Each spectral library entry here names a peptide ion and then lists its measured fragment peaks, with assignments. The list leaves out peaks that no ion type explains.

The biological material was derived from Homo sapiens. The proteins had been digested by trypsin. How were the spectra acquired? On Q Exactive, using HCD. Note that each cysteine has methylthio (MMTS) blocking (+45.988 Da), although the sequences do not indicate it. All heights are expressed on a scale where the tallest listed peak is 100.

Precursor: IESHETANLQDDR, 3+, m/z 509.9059
{110.072, 17%} (immonium H)
{175.119, 54%} (y1)
{215.139, 28%} (a2)
{225.098, 23%} (SH internal)
{242.149, 7%} (LQ internal)
{243.134, 18%} (b2)
{258.113, 9%} (y4-H2O^2+)
{290.145, 100%} (y2)
{323.661, 8%} (y5^2+)
{336.130, 10%} (ESH-H2O internal)
{349.160, 7%} (b6^2+)
{354.140, 18%} (ESH internal)
{405.172, 75%} (y3)
{441.701, 8%} (b8^2+)
{455.187, 9%} (SHET internal)
{467.226, 8%} (b4)
{483.182, 8%} (ESHE internal)
{515.220, 11%} (y4-H2O)
{516.204, 34%} (y4-NH3)
{533.231, 97%} (y4)
{596.268, 13%} (b5)
{634.777, 13%} (y11-NH3^2+)
{646.314, 35%} (y5)
{679.302, 8%} (b6-H2O)
{697.314, 11%} (b6)
{698.806, 7%} (y12-H2O^2+)
{699.300, 13%} (y12-NH3^2+)
{743.332, 8%} (y6-NH3)
{750.341, 11%} (b7-H2O)
{760.357, 21%} (y6)
{768.352, 21%} (b7)
{831.396, 8%} (y7)
{864.385, 9%} (b8-H2O)
{865.372, 8%} (b8-NH3)
{882.394, 52%} (b8)
{915.420, 7%} (y8-NH3)
{932.439, 9%} (y8)
{995.481, 8%} (b9)
{1061.486, 7%} (y9)
How sure: 99%

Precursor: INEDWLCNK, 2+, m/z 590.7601
{84.081, 5%} (immonium K-NH3)
{86.097, 100%} (immonium L/I)
{87.056, 2%} (immonium N)
{129.102, 13%} (y1-H2O)
{130.086, 3%} (y1-NH3)
{147.113, 6%} (y1)
{159.091, 8%} (immonium W)
{200.138, 3%} (a2)
{211.108, 7%} (b2-NH3)
{216.097, 2%} (NE-CO internal)
{226.082, 1%} (NE-H2O internal)
{228.134, 13%} (b2)
{244.092, 6%} (NE internal)
{244.130, 4%} (y2-NH3)
{261.156, 8%} (y2)
{302.112, 4%} (DW internal)
{340.149, 2%} (b3-NH3)
{359.118, 3%} (NED internal)
{393.124, 1%} (y3-NH3)
{410.152, 17%} (y3)
{413.143, 1%} (EDW-H2O internal)
{415.197, 2%} (DWL internal)
{431.156, 3%} (EDW internal)
{455.176, 2%} (b4-NH3)
{523.238, 10%} (y4)
{545.199, 3%} (NEDW internal)
{641.256, 2%} (b5-NH3)
{658.281, 1%} (b5)
{709.316, 10%} (y5)
{824.337, 6%} (y6)
{953.383, 9%} (y7)
{1050.398, 3%} (y8-NH3)
{1067.423, 11%} (y8)
How sure: 99%

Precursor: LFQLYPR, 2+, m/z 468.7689
{70.066, 12%} (immonium P)
{84.045, 11%} (immonium Q-NH3)
{86.097, 100%} (immonium L/I)
{101.071, 23%} (immonium Q)
{120.081, 67%} (immonium F)
{136.076, 17%} (immonium Y)
{175.119, 12%} (y1)
{233.164, 55%} (a2)
{255.146, 8%} (y2-NH3)
{261.159, 12%} (b2)
{272.171, 18%} (y2)
{276.133, 8%} (FQ internal)
{389.217, 6%} (b3)
{418.210, 1%} (y3-NH3)
{435.234, 19%} (y3)
{548.317, 31%} (y4)
{659.351, 10%} (y5-NH3)
{676.376, 40%} (y5)
{823.441, 10%} (y6)
How sure: 99%

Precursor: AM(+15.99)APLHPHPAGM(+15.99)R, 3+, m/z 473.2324
{110.071, 87%} (immonium H)
{155.081, 60%} (b2-CH4SO)
{175.119, 14%} (y1)
{191.084, 13%} (a2)
{219.079, 67%} (b2)
{226.119, 12%} (b3-CH4SO)
{274.136, 16%} (y5^2+)
{290.116, 12%} (b3)
{348.202, 29%} (PLH internal)
{359.191, 9%} (y7-CH4SO^2+)
{376.862, 6%} (y10^3+)
{391.192, 12%} (y7^2+)
{419.241, 26%} (APLH internal)
{427.722, 12%} (y8-CH4SO^2+)
{428.222, 13%} (y8-CH4SO^2+ 13C)
{450.213, 7%} (y4)
{459.721, 19%} (y8^2+)
{483.267, 61%} (y5-CH4SO)
{532.791, 23%} (y10-CH4SO^2+)
{547.265, 48%} (y5)
{564.789, 29%} (y10^2+)
{568.309, 29%} (y11-CH4SO^2+)
{573.313, 7%} (b6-CH4SO)
{600.305, 28%} (y11^2+)
{620.328, 13%} (y6-CH4SO)
{684.325, 9%} (y6)
{717.377, 100%} (y7-CH4SO)
{781.376, 61%} (y7)
{854.435, 7%} (y8-CH4SO)
How sure: 99%